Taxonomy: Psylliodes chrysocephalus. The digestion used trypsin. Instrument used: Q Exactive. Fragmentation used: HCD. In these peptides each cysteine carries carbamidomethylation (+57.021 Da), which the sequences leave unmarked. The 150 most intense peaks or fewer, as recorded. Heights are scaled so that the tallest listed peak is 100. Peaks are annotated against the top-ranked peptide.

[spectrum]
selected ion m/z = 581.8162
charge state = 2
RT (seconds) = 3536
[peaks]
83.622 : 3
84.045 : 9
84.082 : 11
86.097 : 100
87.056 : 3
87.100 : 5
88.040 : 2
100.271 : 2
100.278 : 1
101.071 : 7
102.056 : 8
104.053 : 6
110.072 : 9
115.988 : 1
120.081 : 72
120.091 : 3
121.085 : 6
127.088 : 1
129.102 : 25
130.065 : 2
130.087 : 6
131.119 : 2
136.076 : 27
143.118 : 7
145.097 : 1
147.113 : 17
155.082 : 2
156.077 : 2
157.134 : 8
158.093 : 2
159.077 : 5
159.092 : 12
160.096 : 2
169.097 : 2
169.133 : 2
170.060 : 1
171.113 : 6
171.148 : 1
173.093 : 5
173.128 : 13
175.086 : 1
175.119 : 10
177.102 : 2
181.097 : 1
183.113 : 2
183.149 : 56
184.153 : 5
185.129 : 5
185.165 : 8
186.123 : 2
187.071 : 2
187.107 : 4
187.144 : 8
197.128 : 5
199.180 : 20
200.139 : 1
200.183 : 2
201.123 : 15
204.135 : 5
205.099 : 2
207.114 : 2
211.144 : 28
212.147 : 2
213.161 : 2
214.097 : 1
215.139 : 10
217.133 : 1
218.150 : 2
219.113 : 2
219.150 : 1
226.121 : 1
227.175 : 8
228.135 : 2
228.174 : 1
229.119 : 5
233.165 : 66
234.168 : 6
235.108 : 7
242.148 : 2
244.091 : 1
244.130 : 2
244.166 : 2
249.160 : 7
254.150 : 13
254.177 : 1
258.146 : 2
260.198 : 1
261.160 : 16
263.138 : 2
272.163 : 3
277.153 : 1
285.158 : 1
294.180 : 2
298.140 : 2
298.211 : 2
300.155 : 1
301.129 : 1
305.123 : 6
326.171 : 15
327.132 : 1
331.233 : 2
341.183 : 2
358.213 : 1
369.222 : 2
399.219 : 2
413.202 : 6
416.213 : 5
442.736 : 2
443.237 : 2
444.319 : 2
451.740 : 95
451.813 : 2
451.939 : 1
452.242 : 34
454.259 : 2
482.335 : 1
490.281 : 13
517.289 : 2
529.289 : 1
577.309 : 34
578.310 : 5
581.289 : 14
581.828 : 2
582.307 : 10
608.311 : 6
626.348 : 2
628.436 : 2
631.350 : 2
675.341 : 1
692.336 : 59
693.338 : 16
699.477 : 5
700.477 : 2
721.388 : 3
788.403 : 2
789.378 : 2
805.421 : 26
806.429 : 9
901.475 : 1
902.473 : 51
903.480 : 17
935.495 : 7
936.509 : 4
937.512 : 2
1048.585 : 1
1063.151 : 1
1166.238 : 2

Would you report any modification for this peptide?
No.

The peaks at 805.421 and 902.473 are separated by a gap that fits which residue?
The observed gap, 97.052, agrees with the residue mass of proline (P), 97.053.

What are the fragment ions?
86.097 -> immonium L/I, 87.100 -> immonium L/I iso1, 88.040 -> immonium D, 120.081 -> immonium F, 121.085 -> immonium F iso1, 158.093 -> y_1-NH3, 175.119 -> y_1, 183.149 -> LP-CO internal, 184.153 -> LP-CO internal iso1, 201.123 -> LD-CO internal, 211.144 -> LP internal, 212.147 -> LP internal iso1, 219.113 -> FA internal, 229.119 -> LD internal, 233.165 -> a_2, 234.168 -> a_2 iso1, 261.160 -> b_2, 326.171 -> PLD internal, 358.213 -> b_3, 413.202 -> PLDS internal, 442.736 -> y_8-H2O++, 443.237 -> y_8-H2O++ iso1, 451.740 -> y_8++, 452.242 -> y_8++ iso1, 490.281 -> y_4, 577.309 -> y_5, 578.310 -> y_5 iso1, 692.336 -> y_6, 693.338 -> y_6 iso1, 805.421 -> y_7, 806.429 -> y_7 iso1, 902.473 -> y_8, 903.480 -> y_8 iso1

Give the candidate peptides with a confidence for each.
FLPLDSPFAR
Reliability: near certain, 99%

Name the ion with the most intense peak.
The peak at m/z 86.097 belongs to immonium L/I, i.e. the immonium ion of leucine or isoleucine.

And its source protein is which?
PID domain-containing protein (PSYICH_LOCUS12241, A0A9P0D5W8), residues 105 to 114.

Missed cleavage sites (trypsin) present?
None.

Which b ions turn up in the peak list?
b2 and b3.